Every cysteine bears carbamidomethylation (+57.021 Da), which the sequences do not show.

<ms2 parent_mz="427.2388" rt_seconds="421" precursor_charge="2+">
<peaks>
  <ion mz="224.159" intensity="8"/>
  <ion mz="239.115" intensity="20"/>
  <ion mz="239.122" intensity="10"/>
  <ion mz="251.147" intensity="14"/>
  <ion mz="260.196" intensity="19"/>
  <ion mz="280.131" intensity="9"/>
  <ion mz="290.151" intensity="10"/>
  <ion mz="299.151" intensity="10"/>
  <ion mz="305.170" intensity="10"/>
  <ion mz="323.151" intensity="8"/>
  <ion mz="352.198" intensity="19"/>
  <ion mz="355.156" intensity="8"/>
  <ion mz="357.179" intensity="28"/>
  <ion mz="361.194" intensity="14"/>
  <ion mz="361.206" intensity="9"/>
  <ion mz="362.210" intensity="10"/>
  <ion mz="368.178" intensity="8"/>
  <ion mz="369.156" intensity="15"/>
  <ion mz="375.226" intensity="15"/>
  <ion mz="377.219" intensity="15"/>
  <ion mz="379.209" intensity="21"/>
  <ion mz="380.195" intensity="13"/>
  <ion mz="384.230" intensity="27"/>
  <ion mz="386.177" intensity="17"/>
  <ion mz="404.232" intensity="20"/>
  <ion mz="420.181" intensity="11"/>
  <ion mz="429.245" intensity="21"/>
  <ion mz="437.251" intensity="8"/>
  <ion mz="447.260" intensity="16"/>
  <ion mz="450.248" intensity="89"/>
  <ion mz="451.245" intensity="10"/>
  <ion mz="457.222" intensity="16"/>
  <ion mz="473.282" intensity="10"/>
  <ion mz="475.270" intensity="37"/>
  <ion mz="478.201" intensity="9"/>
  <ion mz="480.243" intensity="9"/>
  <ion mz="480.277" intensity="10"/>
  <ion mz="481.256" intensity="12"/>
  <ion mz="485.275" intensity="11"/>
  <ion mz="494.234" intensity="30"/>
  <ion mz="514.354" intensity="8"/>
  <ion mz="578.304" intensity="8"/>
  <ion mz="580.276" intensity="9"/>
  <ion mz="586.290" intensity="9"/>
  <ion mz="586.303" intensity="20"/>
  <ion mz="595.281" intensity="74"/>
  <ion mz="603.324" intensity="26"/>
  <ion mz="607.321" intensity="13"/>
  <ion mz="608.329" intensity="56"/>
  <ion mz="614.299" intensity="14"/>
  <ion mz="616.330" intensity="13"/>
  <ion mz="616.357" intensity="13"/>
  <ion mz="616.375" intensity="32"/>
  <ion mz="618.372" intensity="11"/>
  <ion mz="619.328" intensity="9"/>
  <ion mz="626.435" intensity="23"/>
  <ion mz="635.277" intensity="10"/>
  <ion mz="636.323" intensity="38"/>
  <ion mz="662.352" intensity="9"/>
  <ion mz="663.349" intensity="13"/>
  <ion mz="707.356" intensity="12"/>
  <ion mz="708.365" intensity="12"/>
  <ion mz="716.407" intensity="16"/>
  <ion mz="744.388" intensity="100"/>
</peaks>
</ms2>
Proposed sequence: HIQAWAK
Conf.: 98%
Calculated monoisotopic mass: 852.4606 Da
Mass error: +2.8 ppm
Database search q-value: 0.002
Fragment ions:
251.15 b(2)
361.19 b(3)-H2O
379.21 b(3)
404.23 y(3)
450.25 b(4)
457.22 int. QAWA
475.27 y(4)
586.30 y(5)-NH3
603.32 y(5)
608.33 a(5)
636.32 b(5)
707.36 b(6)
716.41 y(6)

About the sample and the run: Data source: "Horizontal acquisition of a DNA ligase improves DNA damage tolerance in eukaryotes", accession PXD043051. The sample was prepared from Adineta vaga. The sample: material: whole animal soluble protein extract. Proteins were proteolysed with trypsin. The mass spectrometer was timsTOF Pro.